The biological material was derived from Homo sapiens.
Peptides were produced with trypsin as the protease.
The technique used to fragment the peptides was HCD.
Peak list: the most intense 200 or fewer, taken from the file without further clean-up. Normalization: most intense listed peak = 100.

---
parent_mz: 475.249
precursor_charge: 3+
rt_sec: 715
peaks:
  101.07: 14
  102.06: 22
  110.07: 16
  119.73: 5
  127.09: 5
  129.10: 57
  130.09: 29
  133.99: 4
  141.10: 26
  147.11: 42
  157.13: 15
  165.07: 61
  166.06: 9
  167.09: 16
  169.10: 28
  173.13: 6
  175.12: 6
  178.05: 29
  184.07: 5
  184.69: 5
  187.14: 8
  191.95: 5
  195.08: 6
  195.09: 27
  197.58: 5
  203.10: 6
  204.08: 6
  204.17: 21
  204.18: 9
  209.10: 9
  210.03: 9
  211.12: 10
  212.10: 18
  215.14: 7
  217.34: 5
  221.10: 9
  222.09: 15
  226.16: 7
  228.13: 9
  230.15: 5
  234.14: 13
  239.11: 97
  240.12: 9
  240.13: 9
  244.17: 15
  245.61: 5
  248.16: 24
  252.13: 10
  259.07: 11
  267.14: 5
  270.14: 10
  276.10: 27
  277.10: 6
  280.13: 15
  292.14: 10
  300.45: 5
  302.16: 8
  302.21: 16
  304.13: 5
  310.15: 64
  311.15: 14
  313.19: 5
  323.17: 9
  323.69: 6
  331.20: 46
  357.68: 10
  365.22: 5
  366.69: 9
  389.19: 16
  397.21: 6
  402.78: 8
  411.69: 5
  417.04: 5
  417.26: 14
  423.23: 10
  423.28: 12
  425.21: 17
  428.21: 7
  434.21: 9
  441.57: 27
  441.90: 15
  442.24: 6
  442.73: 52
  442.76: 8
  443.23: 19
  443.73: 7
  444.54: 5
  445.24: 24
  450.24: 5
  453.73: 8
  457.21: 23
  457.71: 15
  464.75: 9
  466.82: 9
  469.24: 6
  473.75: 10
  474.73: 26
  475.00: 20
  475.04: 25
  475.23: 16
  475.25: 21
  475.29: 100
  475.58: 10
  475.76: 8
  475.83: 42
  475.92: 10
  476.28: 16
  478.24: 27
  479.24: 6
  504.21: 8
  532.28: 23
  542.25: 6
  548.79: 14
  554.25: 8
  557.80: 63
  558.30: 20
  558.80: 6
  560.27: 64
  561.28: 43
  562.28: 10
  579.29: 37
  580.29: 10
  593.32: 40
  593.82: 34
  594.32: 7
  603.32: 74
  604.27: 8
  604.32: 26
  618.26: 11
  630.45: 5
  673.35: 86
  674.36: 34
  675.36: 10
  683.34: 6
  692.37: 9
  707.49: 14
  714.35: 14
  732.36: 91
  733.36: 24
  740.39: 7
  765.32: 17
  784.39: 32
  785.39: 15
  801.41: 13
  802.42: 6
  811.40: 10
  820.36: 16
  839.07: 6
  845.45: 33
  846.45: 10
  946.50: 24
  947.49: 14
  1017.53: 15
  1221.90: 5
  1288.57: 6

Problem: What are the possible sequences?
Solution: {"THAPATLEADRGGK": "99%"}

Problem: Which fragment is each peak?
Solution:
102.06	Imm-E
110.07	Imm-H
129.10	y1-H2O
130.09	y1-NH3
141.10	int. AP-CO
147.11	y1
169.10	int. AP
187.14	int. TL-CO
209.10	int. HA
211.12	a2
215.14	int. TL
221.10	b2-H2O
239.11	b2
240.12	b2 isotope
240.13	int. APA
252.13	int. PAT-H2O
270.14	int. PAT
292.14	b3-H2O
302.16	y6++
310.15	b3
311.15	b3 isotope
357.68	y7-H2O++
366.69	y7++
417.26	y4
423.23	y8++
441.57	y13+++
441.90	y13+++ isotope
442.24	y13+++ 2nd isotope
450.24	a5
464.75	y9-H2O++
469.24	p-H2O+++
475.25	p+++
475.58	p+++ isotope
475.92	p+++ 2nd isotope
478.24	b5
479.24	b5 isotope
532.28	y5
548.79	y11-H2O++
557.80	y11++
558.30	y11++ isotope
558.80	y11++ 2nd isotope
579.29	b6
580.29	b6 isotope
593.32	y12++
593.82	y12++ isotope
594.32	y12++ 2nd isotope
603.32	y6
604.32	y6 isotope
692.37	b7
714.35	y7-H2O
732.36	y7
733.36	y7 isotope
845.45	y8
846.45	y8 isotope
946.50	y9
947.49	y9 isotope
1017.53	y10